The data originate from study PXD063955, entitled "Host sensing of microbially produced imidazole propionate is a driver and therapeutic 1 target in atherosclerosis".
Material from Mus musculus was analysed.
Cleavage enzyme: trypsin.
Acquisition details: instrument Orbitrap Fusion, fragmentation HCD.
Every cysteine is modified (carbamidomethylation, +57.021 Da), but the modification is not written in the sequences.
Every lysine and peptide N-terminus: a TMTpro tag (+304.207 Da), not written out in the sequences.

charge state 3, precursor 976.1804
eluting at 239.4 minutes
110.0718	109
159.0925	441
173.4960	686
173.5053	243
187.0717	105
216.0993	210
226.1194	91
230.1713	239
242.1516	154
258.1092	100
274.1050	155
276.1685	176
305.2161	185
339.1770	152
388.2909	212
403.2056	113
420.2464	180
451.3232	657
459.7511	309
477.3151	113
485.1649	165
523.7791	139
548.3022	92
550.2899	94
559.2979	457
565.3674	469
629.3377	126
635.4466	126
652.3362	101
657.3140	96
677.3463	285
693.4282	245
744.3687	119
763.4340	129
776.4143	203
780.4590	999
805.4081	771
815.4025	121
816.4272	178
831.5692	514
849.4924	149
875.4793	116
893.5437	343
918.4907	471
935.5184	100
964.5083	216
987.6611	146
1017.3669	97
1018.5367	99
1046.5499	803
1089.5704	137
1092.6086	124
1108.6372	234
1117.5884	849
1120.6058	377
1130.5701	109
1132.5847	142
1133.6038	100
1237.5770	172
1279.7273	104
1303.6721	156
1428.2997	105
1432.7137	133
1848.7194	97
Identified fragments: 451.3232 -> y1 | 565.3674 -> y2 | 693.4282 -> y3 | 780.4590 -> y4 | 893.5437 -> y5 | 1108.6372 -> y7 | 420.2464 -> b1 | 548.3022 -> b2 | 677.3463 -> b3 | 805.4081 -> b4 | 918.4907 -> b5 | 1046.5499 -> b6 | 1117.5884 -> b7 | 1303.6721 -> b8 | 1432.7137 -> b9 | 763.4340 -> y4-NH3 | 187.0717 -> internal EG | 216.0993 -> internal SQ | 242.1516 -> internal QL | 258.1092 -> internal QE | 274.1050 -> internal SEG | 159.0925 -> Imm-W | 305.2161 -> whole tag
Top hit: DQEQLQAWESEGLSQISQNK
Confidence in the match: highly likely, 90%
Chemical formula: C113[13C]14H202N30[15N]4O44 | Intensity explained: 53% | Bond coverage: 15 of 19 | Measured neutral mass: 2925.519 Da | Residues the ladder does not order: S10-L13, S14-Q15
Likely interfering peptide: ASCLLDGVPVALK [z=2] - 635.4466 -> y3 | 831.5692 -> y5 | 849.4924 -> b5 | 987.6611 -> y7 | 1120.6058 -> b8